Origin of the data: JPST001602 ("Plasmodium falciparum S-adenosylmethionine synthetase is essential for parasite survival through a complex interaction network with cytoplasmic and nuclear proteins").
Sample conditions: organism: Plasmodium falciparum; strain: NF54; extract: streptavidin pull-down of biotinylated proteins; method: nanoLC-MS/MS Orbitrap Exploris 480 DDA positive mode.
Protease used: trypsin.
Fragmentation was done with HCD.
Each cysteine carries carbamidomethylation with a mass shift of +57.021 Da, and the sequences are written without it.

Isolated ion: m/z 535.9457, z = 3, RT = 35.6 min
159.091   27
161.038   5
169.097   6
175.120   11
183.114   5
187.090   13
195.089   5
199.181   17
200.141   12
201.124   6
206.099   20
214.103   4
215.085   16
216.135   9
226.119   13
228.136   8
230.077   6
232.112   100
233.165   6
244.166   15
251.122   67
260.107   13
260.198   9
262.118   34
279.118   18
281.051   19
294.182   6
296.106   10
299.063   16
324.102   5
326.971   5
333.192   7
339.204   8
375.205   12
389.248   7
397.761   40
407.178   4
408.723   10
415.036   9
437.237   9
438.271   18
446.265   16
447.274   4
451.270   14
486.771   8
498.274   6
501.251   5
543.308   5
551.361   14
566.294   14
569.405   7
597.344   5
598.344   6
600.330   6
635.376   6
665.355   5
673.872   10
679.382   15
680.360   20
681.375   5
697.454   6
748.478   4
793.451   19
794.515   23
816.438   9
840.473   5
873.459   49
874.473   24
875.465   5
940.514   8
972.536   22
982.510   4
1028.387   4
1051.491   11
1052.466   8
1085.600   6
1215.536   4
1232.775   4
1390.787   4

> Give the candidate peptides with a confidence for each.
CVFNLVGHLDYIR
Confidence: very high, 99%
Other possibilities: none

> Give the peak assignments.
232.112 = a2, 873.459 = y7, 972.536 = y8, 679.382 = y5, 451.270 = y3, 566.294 = y4, 260.107 = b2, 375.205 = internal-FNL, 175.120 = y1, 408.723 = y6++, 673.872 = y11++, 437.237 = y7++, 816.438 = y6, 486.771 = y8++, 600.330 = y10++, 1085.600 = y9, 543.308 = y9++, 665.355 = y11-NH3++, 407.178 = b3

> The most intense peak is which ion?
For m/z 232.112, the assignment is a2: the first 2 residues (CV), charge 1+, minus CO.

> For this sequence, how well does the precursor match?
The expected m/z is 535.9451, making the error +1.2 ppm.

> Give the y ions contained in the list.
y1, y3, y4, y5, y6, y7, y8, y9, y10 and y11.